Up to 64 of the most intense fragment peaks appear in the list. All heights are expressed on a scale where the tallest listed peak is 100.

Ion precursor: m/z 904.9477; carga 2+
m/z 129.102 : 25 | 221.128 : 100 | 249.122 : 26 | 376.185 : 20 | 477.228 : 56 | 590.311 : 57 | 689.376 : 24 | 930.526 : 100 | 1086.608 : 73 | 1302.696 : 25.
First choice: TFEEDTGVGAIVLTGGDK (prob. 90%)
Formula: C78H125N19O30
Calculated monoisotopic mass: 1807.8840 Da
Explained intensity: 100%
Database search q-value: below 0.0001
Precursor neutral mass: 1807.881 Da
Residues whose order the peaks leave open: T1-F2, D5-T6, G7-V8, G9-I11, G15-K18
Fragment ions:
m/z 129.102 : 25 y1-H2O | 221.128 : 100 a2 | 249.122 : 26 b2 | 376.185 : 20 y4 | 477.228 : 56 y5 | 590.311 : 57 y6 | 689.376 : 24 y7 | 930.526 : 100 y10 | 1086.608 : 73 y12 | 1302.696 : 25 y14.

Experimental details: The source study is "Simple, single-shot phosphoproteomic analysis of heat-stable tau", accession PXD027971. The study's record names Macaca mulatta and Rattus norvegicus. Conditions of this sample: material: dorsolateral prefrontal cortex; time: 7 years of age; age group: young; extract: heat-stable fraction, total lysate (unenriched). Cleavage enzyme: trypsin. Spectrometer: Q Exactive.